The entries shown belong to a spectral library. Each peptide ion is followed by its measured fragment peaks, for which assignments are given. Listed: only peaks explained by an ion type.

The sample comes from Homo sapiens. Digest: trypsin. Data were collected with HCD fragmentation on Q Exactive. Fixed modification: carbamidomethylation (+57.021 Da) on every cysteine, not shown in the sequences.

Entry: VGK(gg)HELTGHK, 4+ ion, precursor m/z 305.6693
102.056 / 137 (Imm-E)
110.072 / 921 (Imm-H)
129.103 / 999 (a2)
130.087 / 541 (y1-NH3)
147.113 / 788 (y1)
266.162 / 178 (y2-H2O)
284.172 / 131 (y2)
341.194 / 110 (y3)
402.213 / 175 (y7-H2O²⁺)
411.218 / 302 (y7²⁺)
442.242 / 144 (y4)
Certainty: 99%